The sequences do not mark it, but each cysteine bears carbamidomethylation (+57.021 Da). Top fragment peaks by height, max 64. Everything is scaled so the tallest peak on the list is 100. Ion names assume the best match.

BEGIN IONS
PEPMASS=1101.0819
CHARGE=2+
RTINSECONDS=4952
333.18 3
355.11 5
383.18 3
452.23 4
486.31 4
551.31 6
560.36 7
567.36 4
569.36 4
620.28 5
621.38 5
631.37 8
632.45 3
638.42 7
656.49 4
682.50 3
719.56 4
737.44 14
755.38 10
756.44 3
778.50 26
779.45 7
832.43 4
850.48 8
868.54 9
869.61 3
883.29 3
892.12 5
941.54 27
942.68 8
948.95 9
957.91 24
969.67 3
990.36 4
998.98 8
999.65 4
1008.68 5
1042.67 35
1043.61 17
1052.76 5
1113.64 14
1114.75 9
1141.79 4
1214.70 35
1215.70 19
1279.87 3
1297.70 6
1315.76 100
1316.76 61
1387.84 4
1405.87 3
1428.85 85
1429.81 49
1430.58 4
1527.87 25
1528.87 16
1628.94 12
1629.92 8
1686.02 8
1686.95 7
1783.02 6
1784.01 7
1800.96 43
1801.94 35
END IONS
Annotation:
y2	333.18
y4	560.36
y5	631.37
y6	778.50
y7	941.54
y8	1042.67
y9	1113.64
y10	1214.70
y11	1315.76
y12	1428.85
y13	1527.87
y14	1628.94
y15	1686.02
y16	1800.96
y17(2+)	957.91
y11-H2O	1297.70
y16-H2O	1783.02
y16-H2O(2+)	892.12
b4-H2O	383.18
b7-H2O	656.49
b8-H2O	755.38
b9-H2O	868.54
b10-H2O	969.67
b12-H2O	1141.79
b14-H2O	1405.87
y5 M+1	632.45
y6 M+1	779.45
b9-H2O M+1	869.61
y7 M+1	942.68
y8 M+1	1043.61
y9 M+1	1114.75
y10 M+1	1215.70
y11 M+1	1316.76
y12 M+1	1429.81
y13 M+1	1528.87
y14 M+1	1629.92
y15 M+1	1686.95
y16 M+1	1801.94
Top hit: VSTIDGTVITTATYFANLWK (0.99)
Elemental formula: C102H157N23O31 | Bond coverage: 15 of 19 | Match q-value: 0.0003 | Neutral mass: 2200.149 Da | Order not fixed by the main ion series: V1-T3, N17-L18, W19-K20

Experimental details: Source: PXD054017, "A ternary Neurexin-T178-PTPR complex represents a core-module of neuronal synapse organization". The study's record names Mus musculus and Rattus norvegicus. Sample details: material: brain membrane fraction; treatment: affinity purification with anti-NRX1-3; method: Orbitrap Elite, CID top10. Digestion was done with trypsin. Fragmentation = CID. Fragment masses are of low resolution, good to about 0.5 m/z.